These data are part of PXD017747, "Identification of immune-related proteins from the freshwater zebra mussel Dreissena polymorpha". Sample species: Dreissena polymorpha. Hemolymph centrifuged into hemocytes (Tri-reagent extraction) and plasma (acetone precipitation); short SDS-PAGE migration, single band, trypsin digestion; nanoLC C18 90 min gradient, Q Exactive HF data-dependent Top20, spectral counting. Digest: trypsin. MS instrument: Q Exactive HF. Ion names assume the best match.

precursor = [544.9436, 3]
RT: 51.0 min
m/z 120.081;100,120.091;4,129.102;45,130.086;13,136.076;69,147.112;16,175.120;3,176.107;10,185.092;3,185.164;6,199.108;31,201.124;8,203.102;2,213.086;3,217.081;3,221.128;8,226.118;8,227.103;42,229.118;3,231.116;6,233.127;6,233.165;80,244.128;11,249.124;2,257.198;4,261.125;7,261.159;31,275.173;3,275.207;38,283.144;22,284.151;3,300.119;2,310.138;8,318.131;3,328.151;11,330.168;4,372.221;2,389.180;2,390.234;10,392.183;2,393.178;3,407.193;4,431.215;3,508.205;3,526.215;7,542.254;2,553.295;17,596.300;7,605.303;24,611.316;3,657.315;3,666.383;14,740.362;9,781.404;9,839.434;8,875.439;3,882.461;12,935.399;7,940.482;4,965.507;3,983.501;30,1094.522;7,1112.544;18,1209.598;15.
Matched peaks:
- 147.11: y1 +K
- 275.21: y2 +K
- 390.23: y3 +D
- 553.30: y4 +Y
- 666.38: y5 +I
- 781.40: y6 +D
- 882.46: y7 +T
- 983.50: y8 +T
- 1112.54: y9 +E
- 1209.60: y10 +P
- 605.30: y10^2
- 261.16: b2 +IF
- 129.10: y1-H2O
- 130.09: y1-NH3
- 257.20: y2-H2O
- 372.22: y3-H2O
- 596.30: y10-H2O^2
- 233.17: a2
- 185.09: internal TT-H2O
- 199.11: internal PE-CO
- 201.12: internal DI-CO
- 203.10: internal TT
- 217.08: internal TD
- 227.10: internal PE
- 229.12: internal DI
- 233.13: internal YP-CO
- 244.13: internal DK
- 261.13: internal YP
- 300.12: internal TTD-H2O
- 310.14: internal PET-H2O
- 318.13: internal TTD
- 328.15: internal PET
- 330.17: internal TDI
- 392.18: internal DIY
- 407.19: internal YDK
- 431.22: internal TTDI
- 120.08: Imm-F
- 136.08: Imm-Y
Match: IFYPETTDIYDKK (99%)
Modifications: none; Calculated mass: 1631.8083 Da; Precursor mass error: +0.4 ppm; Cleavages seen: 11 of 12; Source protein: Ras GTPase-activating-like protein IQGAP1 (DPMN_106592, A0A9D4K591); Position in protein: 249-261; Residues the ladder does not order: I1-F2